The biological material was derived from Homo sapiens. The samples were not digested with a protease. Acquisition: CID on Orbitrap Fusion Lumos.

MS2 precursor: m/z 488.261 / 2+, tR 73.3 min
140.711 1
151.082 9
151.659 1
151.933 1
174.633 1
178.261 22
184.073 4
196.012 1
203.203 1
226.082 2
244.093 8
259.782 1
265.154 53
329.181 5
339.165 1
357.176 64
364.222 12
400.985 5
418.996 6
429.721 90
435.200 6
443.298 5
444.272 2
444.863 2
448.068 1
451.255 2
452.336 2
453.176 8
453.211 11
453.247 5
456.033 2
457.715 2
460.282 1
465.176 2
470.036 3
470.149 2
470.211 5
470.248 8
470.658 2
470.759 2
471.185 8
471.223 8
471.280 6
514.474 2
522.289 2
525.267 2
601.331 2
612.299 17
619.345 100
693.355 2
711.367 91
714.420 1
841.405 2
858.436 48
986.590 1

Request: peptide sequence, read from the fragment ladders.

The precursor sits at m/z 488.261 with charge 2+, so the neutral mass is 974.507 Da.

Beginning at water plus a proton (19.018), read the y ions from the C-terminus:
y2 265.154: +246.136 = tentatively F + V, order unknown
y3 364.222: +99.068 = V
y4 451.255: +87.033 = S
y5 522.289: +71.034 = A
y6 619.345: +97.056 = P
From the last y ion up to MH+: 356.17 = a stretch of undetermined residues

b ladder, starting at 1.007 for a proton, read from the N-terminus:
b2 244.093: +243.086 = tentatively D + Q, or E + N, or G + W, order unknown
b3 357.176: +113.083 = L/I
b5 525.267: +168.091 = tentatively A + P, order unknown
b6 612.299: +87.032 = S
b7 711.367: +99.068 = V
b8 858.436: +147.069 = F
Between the last b ion and the whole peptide (MH+ - H2O): 99.07 = V

The steps fix [243.086 Da]LPASVFV, where a mass stands for residues that they leave open. L stands for leucine or isoleucine, which have the same mass.

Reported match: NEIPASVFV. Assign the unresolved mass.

243.086 = NE (calculated 243.086)
The whole peptide comes to 974.507 Da, against 974.507 measured.

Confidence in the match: near certain
Peaks accounted for:
265.154: y_2
364.222: y_3
451.255: y_4
522.289: y_5
619.345: y_6
244.093: b_2
357.176: b_3
525.267: b_5
612.299: b_6
711.367: b_7
858.436: b_8
601.331: y_6-H2O
714.420: y_7-H2O
226.082: b_2-H2O
339.165: b_3-H2O
693.355: b_7-H2O
841.405: b_8-NH3
329.181: a_3